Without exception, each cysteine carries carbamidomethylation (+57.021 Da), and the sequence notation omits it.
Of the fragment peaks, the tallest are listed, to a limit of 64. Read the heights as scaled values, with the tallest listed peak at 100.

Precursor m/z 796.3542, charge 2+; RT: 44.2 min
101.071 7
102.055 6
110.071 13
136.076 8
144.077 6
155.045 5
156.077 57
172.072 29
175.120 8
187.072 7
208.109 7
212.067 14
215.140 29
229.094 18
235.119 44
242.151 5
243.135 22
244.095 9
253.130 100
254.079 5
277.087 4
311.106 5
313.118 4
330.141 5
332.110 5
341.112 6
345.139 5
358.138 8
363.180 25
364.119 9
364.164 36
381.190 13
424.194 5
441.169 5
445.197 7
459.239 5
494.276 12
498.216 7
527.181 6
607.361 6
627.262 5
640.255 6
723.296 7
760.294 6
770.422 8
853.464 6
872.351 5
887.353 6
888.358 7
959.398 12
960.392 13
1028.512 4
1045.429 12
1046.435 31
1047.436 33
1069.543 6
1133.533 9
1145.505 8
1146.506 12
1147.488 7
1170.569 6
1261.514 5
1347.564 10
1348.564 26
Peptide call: NGGETSEM[+15.9949]YLIQPH
Estimated probability: 0.99
Lower-ranked matches: none
PTMs: oxidation on M8
Elemental formula: C67H102N18O25S
Theoretical neutral mass: 1590.6984 Da
Precursor mass error: -2.9 ppm
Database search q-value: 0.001
Protein: Fibrinogen beta chain (FGB, A0A6J2DE39)
Location: 240-253
Protein's organism: Zalophus californianus
Neutral mass: 1590.694 Da
Fragment assignments: 156.077 y1, 253.130 y2, 381.190 y3, 494.276 y4, 607.361 y5, 770.422 y6, 459.239 y7++, 1133.533 y9, 172.072 b2, 229.094 b3, 358.138 b4, 235.119 y2-H2O, 363.180 y3-H2O, 364.164 y3-NH3, 853.464 y7-CH4SO, 155.045 b2-NH3, 212.067 b3-NH3, 341.112 b4-NH3, 441.169 b5-H2O, 144.077 a2, 330.141 a4, 187.072 internal GE, 242.151 internal IQ, 244.095 internal GGE, 277.087 internal EM[+15.9949], 311.106 internal M[+15.9949]Y, 345.139 internal GGET, 364.119 internal SEM[+15.9949], 424.194 internal M[+15.9949]YL, 527.181 internal SEM[+15.9949]Y, 101.071 imm Q, 102.055 imm E, 110.071 imm H, 136.076 imm Y

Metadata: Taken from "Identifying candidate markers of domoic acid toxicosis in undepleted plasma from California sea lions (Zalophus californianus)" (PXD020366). This one is from Zalophus californianus. Proteins were subjected to digestion with trypsin. MS/MS acquired on Orbitrap Fusion Lumos.